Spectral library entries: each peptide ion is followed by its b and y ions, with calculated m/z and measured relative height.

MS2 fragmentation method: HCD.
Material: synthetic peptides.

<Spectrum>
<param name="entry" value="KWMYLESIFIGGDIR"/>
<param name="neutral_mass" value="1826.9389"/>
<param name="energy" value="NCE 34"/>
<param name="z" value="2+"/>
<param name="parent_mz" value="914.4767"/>
<msms>
<peak MZ="175.119" y="380" ion="y_1"/>
<peak MZ="288.203" y="999" ion="y_2"/>
<peak MZ="315.182" y="70" ion="b_2"/>
<peak MZ="446.222" y="230" ion="b_3"/>
<peak MZ="517.273" y="320" ion="y_5"/>
<peak MZ="609.285" y="150" ion="b_4"/>
<peak MZ="630.357" y="230" ion="y_6"/>
<peak MZ="722.369" y="140" ion="b_5"/>
<peak MZ="777.425" y="509" ion="y_7"/>
<peak MZ="851.412" y="120" ion="b_6"/>
<peak MZ="890.509" y="140" ion="y_8"/>
<peak MZ="977.541" y="719" ion="y_9"/>
<peak MZ="1051.528" y="60" ion="b_8"/>
<peak MZ="1106.584" y="769" ion="y_10"/>
<peak MZ="1219.668" y="529" ion="y_11"/>
<peak MZ="1382.731" y="519" ion="y_12"/>
<peak MZ="1513.772" y="569" ion="y_13"/>
<peak MZ="1699.851" y="130" ion="y_14"/>
</msms>
</Spectrum>

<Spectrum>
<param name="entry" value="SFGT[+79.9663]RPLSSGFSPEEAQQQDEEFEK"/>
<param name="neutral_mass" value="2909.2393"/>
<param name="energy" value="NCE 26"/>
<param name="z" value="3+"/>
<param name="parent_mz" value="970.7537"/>
<msms>
<peak MZ="147.113" y="120" ion="y_1"/>
<peak MZ="276.155" y="70" ion="y_2"/>
<peak MZ="423.224" y="130" ion="y_3"/>
<peak MZ="552.266" y="70" ion="y_4"/>
<peak MZ="629.244" y="100" ion="b_5"/>
<peak MZ="652.787" y="160" ion="b_12^2"/>
<peak MZ="701.314" y="60" ion="b_13^2"/>
<peak MZ="765.835" y="100" ion="b_14^2"/>
<peak MZ="796.336" y="200" ion="y_6"/>
<peak MZ="803.847" y="999" ion="y_13^2"/>
<peak MZ="830.356" y="200" ion="b_15^2"/>
<peak MZ="839.381" y="90" ion="b_7"/>
<peak MZ="847.363" y="280" ion="y_14^2"/>
<peak MZ="865.875" y="180" ion="b_16^2"/>
<peak MZ="924.395" y="330" ion="y_7"/>
<peak MZ="926.413" y="90" ion="b_8"/>
<peak MZ="929.904" y="100" ion="b_17^2"/>
<peak MZ="993.933" y="150" ion="b_18^2"/>
<peak MZ="1036.440" y="90" ion="y_18^2"/>
<peak MZ="1052.453" y="400" ion="y_8"/>
<peak MZ="1070.467" y="100" ion="b_10"/>
<peak MZ="1180.512" y="270" ion="y_9"/>
<peak MZ="1217.535" y="220" ion="b_11"/>
<peak MZ="1251.549" y="270" ion="y_10"/>
<peak MZ="1304.567" y="390" ion="b_12"/>
<peak MZ="1380.591" y="220" ion="y_11"/>
<peak MZ="1606.687" y="210" ion="y_13"/>
</msms>
</Spectrum>

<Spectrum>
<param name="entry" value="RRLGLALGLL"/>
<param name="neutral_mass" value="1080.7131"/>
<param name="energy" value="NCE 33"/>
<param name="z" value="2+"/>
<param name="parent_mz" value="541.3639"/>
<msms>
<peak MZ="132.102" y="325" ion="y_1"/>
<peak MZ="245.186" y="312" ion="y_2"/>
<peak MZ="298.703" y="50" ion="b_5^2"/>
<peak MZ="302.207" y="75" ion="y_3"/>
<peak MZ="313.210" y="100" ion="b_2"/>
<peak MZ="334.222" y="287" ion="b_6^2"/>
<peak MZ="390.764" y="325" ion="b_7^2"/>
<peak MZ="415.292" y="25" ion="y_4"/>
<peak MZ="419.275" y="974" ion="b_8^2"/>
<peak MZ="475.817" y="999" ion="b_9^2"/>
<peak MZ="596.399" y="25" ion="b_5"/>
<peak MZ="667.436" y="62" ion="b_6"/>
<peak MZ="780.520" y="75" ion="b_7"/>
<peak MZ="837.542" y="325" ion="b_8"/>
<peak MZ="925.619" y="62" ion="y_9"/>
<peak MZ="950.626" y="50" ion="b_9"/>
</msms>
</Spectrum>

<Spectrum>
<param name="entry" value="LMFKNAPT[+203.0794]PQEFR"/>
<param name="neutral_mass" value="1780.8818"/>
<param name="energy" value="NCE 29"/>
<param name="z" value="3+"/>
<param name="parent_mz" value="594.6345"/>
<msms>
<peak MZ="175.119" y="220" ion="y_1"/>
<peak MZ="226.119" y="70" ion="y_3^2"/>
<peak MZ="245.132" y="699" ion="b_2"/>
<peak MZ="322.187" y="360" ion="y_2"/>
<peak MZ="338.674" y="340" ion="y_5^2"/>
<peak MZ="392.200" y="100" ion="b_3"/>
<peak MZ="634.338" y="390" ion="b_5"/>
<peak MZ="676.341" y="999" ion="y_5"/>
<peak MZ="705.375" y="869" ion="b_6"/>
</msms>
</Spectrum>

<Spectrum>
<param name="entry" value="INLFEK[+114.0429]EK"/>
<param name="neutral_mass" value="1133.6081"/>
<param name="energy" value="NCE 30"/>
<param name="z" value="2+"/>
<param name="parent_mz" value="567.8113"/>
<msms>
<peak MZ="147.113" y="130" ion="y_1"/>
<peak MZ="228.134" y="999" ion="b_2"/>
<peak MZ="276.155" y="40" ion="y_2"/>
<peak MZ="341.218" y="200" ion="b_3"/>
<peak MZ="397.706" y="10" ion="y_5^2"/>
<peak MZ="430.237" y="10" ion="b_6^2"/>
<peak MZ="454.248" y="60" ion="y_6^2"/>
<peak MZ="488.287" y="20" ion="b_4"/>
<peak MZ="511.269" y="90" ion="y_7^2"/>
<peak MZ="518.293" y="270" ion="y_3"/>
<peak MZ="647.336" y="500" ion="y_4"/>
<peak MZ="794.404" y="949" ion="y_5"/>
<peak MZ="859.467" y="50" ion="b_6"/>
<peak MZ="907.488" y="869" ion="y_6"/>
<peak MZ="988.510" y="20" ion="b_7"/>
<peak MZ="1021.531" y="460" ion="y_7"/>
</msms>
</Spectrum>

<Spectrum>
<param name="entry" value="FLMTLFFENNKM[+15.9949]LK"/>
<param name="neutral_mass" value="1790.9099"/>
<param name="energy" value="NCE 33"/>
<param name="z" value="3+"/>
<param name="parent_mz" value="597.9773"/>
<msms>
<peak MZ="147.113" y="180" ion="y_1"/>
<peak MZ="260.197" y="130" ion="y_2"/>
<peak MZ="261.160" y="999" ion="b_2"/>
<peak MZ="382.210" y="20" ion="y_6^2"/>
<peak MZ="392.200" y="50" ion="b_3"/>
<peak MZ="407.232" y="160" ion="y_3"/>
<peak MZ="446.731" y="60" ion="y_7^2"/>
<peak MZ="493.248" y="130" ion="b_4"/>
<peak MZ="520.266" y="330" ion="y_8^2"/>
<peak MZ="535.327" y="90" ion="y_4"/>
<peak MZ="593.800" y="749" ion="y_9^2"/>
<peak MZ="649.370" y="70" ion="y_5"/>
<peak MZ="650.342" y="480" ion="y_10^2"/>
<peak MZ="700.866" y="539" ion="y_11^2"/>
<peak MZ="763.413" y="300" ion="y_6"/>
<peak MZ="766.386" y="839" ion="y_12^2"/>
<peak MZ="822.928" y="160" ion="y_13^2"/>
<peak MZ="892.456" y="460" ion="y_7"/>
<peak MZ="1039.524" y="619" ion="y_8"/>
<peak MZ="1186.593" y="430" ion="y_9"/>
<peak MZ="1299.677" y="80" ion="y_10"/>
<peak MZ="1400.724" y="40" ion="y_11"/>
</msms>
</Spectrum>

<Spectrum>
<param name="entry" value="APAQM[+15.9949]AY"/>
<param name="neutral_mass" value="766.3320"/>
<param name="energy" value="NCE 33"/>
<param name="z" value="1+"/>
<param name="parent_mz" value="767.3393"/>
<msms>
<peak MZ="169.097" y="470" ion="b_2"/>
<peak MZ="182.081" y="80" ion="y_1"/>
<peak MZ="240.134" y="330" ion="b_3"/>
<peak MZ="253.118" y="260" ion="y_2"/>
<peak MZ="368.193" y="999" ion="b_4"/>
<peak MZ="400.154" y="370" ion="y_3"/>
<peak MZ="515.228" y="739" ion="b_5"/>
<peak MZ="528.212" y="180" ion="y_4"/>
<peak MZ="586.265" y="400" ion="b_6"/>
<peak MZ="696.302" y="410" ion="y_6"/>
</msms>
</Spectrum>

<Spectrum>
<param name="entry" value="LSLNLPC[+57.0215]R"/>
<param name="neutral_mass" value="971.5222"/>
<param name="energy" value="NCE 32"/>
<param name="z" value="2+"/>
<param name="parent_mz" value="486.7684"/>
<msms>
<peak MZ="175.119" y="110" ion="y_1"/>
<peak MZ="201.123" y="320" ion="b_2"/>
<peak MZ="273.147" y="10" ion="y_4^2"/>
<peak MZ="314.207" y="40" ion="b_3"/>
<peak MZ="335.150" y="40" ion="y_2"/>
<peak MZ="386.710" y="10" ion="y_6^2"/>
<peak MZ="428.250" y="80" ion="b_4"/>
<peak MZ="432.202" y="999" ion="y_3"/>
<peak MZ="541.334" y="30" ion="b_5"/>
<peak MZ="545.286" y="360" ion="y_4"/>
<peak MZ="659.329" y="719" ion="y_5"/>
<peak MZ="772.413" y="430" ion="y_6"/>
<peak MZ="859.445" y="480" ion="y_7"/>
</msms>
</Spectrum>

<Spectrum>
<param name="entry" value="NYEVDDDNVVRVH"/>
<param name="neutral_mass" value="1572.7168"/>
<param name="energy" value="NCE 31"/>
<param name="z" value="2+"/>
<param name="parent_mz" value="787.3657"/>
<msms>
<peak MZ="156.077" y="569" ion="y_1"/>
<peak MZ="255.145" y="110" ion="y_2"/>
<peak MZ="278.114" y="999" ion="b_2"/>
<peak MZ="407.156" y="929" ion="b_3"/>
<peak MZ="411.246" y="340" ion="y_3"/>
<peak MZ="506.225" y="60" ion="b_4"/>
<peak MZ="510.315" y="340" ion="y_4"/>
<peak MZ="534.757" y="60" ion="y_9^2"/>
<peak MZ="584.291" y="90" ion="y_10^2"/>
<peak MZ="609.383" y="130" ion="y_5"/>
<peak MZ="648.813" y="180" ion="y_11^2"/>
<peak MZ="723.426" y="320" ion="y_6"/>
<peak MZ="730.344" y="110" ion="y_12^2"/>
<peak MZ="838.453" y="290" ion="y_7"/>
<peak MZ="953.480" y="340" ion="y_8"/>
<peak MZ="1068.507" y="979" ion="y_9"/>
<peak MZ="1167.575" y="739" ion="y_10"/>
<peak MZ="1296.618" y="529" ion="y_11"/>
<peak MZ="1319.586" y="70" ion="b_11"/>
<peak MZ="1418.655" y="120" ion="b_12"/>
</msms>
</Spectrum>